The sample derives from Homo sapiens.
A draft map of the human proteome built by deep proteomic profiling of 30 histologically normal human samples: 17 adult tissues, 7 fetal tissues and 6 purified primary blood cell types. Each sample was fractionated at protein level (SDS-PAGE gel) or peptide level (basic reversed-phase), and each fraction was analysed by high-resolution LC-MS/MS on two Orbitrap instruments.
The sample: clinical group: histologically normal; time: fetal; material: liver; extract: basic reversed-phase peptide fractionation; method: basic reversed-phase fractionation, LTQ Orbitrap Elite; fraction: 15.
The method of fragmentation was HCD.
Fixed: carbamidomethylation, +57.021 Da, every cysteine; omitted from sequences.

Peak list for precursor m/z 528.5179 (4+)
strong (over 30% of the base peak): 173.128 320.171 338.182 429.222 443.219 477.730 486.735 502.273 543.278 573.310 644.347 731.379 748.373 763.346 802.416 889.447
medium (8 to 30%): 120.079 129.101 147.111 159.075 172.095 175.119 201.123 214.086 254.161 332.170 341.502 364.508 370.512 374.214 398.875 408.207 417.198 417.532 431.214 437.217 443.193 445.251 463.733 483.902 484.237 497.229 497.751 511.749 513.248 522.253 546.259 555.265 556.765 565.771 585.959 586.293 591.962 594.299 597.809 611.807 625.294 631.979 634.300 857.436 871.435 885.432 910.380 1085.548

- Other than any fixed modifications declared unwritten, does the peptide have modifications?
  No modification to report.

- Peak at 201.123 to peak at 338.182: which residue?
  The spacing of 137.059 matches histidine (H), whose residue mass is 137.059.

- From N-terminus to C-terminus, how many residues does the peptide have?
  22 amino acid residues.

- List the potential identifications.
  SLHPRPGEGPGHSASAAGAQAR
Probability: 0.99

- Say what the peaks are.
  159.075 [SA internal] | 173.128 [a_2] | 175.119 [y_1] | 201.123 [b_2] | 254.161 [PR internal] | 320.171 [b_3-H2O] | 338.182 [b_3] | 374.214 [y_3] | 408.207 [b_12+++] | 437.217 [b_13+++] | 445.251 [y_4] | 502.273 [y_5] | 543.278 [b_11++] | 573.310 [y_6] | 591.962 [y_19+++] | 594.299 [PRPGEG internal] | 611.807 [b_12++] | 644.347 [y_7] | 731.379 [y_8] | 802.416 [y_9] | 871.435 [y_10-H2O] | 889.447 [y_10] | 1085.548 [b_11]

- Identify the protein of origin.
  Zinc finger protein 219 (ZNF219, Q9P2Y4), residues 451 to 472.

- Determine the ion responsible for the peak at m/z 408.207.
  That peak, m/z 408.207, is b_12+++: the first 12 residues (SLHPRPGEGPGH), charge 3+.